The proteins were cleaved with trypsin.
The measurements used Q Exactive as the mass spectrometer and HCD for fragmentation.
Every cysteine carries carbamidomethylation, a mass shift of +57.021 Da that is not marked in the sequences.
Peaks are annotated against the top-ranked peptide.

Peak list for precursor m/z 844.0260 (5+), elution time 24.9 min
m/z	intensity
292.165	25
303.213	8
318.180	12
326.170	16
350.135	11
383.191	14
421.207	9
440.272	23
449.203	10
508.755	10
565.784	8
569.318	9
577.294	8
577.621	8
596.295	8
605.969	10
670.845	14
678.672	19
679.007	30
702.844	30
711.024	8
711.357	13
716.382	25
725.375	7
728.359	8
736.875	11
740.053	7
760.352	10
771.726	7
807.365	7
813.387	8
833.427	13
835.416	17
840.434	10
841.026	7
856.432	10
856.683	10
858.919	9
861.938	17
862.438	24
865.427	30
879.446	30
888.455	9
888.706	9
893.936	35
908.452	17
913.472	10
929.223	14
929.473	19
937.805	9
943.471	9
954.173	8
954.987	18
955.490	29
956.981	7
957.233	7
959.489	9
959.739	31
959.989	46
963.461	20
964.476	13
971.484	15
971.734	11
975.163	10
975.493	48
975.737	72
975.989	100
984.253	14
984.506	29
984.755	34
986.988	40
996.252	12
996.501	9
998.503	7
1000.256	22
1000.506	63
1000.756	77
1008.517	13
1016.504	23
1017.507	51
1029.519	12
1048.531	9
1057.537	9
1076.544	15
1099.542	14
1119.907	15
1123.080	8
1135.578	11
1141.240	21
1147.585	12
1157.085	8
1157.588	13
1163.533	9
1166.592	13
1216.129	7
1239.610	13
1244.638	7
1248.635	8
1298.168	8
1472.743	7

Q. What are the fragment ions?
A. y2 (303.21); b3 (318.18); int(PLD) (326.17); int(GEY) (350.14); int(GPLD) (383.19); int(EYK) (421.21); y3 (440.27); int(VGEY) (449.20); y7++ (508.76); b10++ (565.78); y4 (569.32); y14+++ (596.30); y10-CH4SO++ (670.85); b17+++ (678.67); b17+++ iso1 (679.01); y10++ (702.84); b18+++ (711.02); b18+++ iso1 (711.36); y5 (716.38); y11-CH4SO++ (728.36); y11++ (760.35); y13-CH4SO++ (833.43); y14-CH4SO++ (861.94); y14-CH4SO++ iso1 (862.44); y13++ (865.43); y6 (879.45); y14++ (893.94); y15++ (943.47); y16-CH4SO++ (954.99); y16-CH4SO++ iso1 (955.49); y24+++ (975.16); b9-H2O (975.49); y16++ (986.99); y7 (1016.50); b17++ (1017.51); y25+++ (1029.52); y8-CH4SO (1099.54); y28+++ (1141.24); b20-H2O++ (1157.09); b20-H2O++ iso1 (1157.59); y8 (1163.53)

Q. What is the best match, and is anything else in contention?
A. AFVGEYKPTHYLLDRENPISVGPLDLQM(ox)HYFEHKR
Conf.: 99%
Runners-up: none found
Likely interfering peptide: QSPDIALGVDESLESK (2+, m/z 844.42): y9 (963.46); b10 (996.50); y10 (1076.54); y11 (1147.59); y14 (1472.74)